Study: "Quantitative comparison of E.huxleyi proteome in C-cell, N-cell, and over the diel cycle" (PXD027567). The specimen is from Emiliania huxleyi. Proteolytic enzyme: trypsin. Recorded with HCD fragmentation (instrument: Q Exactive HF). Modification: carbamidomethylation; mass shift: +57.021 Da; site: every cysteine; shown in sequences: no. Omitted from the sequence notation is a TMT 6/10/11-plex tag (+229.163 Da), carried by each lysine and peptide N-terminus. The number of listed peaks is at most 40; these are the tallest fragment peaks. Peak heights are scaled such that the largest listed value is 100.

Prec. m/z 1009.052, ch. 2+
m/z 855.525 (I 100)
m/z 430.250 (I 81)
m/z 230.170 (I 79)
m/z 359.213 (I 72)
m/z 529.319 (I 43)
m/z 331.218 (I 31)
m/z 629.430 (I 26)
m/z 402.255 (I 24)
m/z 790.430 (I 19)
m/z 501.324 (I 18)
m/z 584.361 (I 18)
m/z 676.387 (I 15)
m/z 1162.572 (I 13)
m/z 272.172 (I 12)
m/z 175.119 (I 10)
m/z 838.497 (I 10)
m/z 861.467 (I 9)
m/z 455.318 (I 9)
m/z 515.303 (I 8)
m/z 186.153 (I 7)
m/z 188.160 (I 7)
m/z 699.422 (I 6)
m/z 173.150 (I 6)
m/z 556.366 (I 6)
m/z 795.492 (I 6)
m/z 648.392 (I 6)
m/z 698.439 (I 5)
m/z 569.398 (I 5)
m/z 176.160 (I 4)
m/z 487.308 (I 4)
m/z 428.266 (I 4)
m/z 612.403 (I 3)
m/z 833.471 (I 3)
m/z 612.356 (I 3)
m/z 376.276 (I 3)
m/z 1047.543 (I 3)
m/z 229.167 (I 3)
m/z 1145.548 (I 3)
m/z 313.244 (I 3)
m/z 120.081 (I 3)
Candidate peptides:
1. EAVFNAWDPEKPR (secure)
Calculated mass: 2016.0835 Da | Share of listed intensity explained: 89% | Order taken from the database: P9-E10
Ions assigned: 120.081 [immonium F], 175.119 [y1], 230.170 [tag ion], 272.172 [y2], 331.218 [a1], 359.213 [b1], 402.255 [a2], 430.250 [b2], 455.318 [int(KP)], 487.308 [int(EK)], 501.324 [a3], 529.319 [b3], 584.361 [int(PEK)], 612.403 [y3-NH3], 629.430 [y3], 648.392 [a4], 676.387 [b4], 790.430 [b5], 833.471 [a6], 838.497 [y5-NH3], 855.525 [y5], 861.467 [b6], 1047.543 [b7], 1145.548 [b8-NH3], 1162.572 [b8]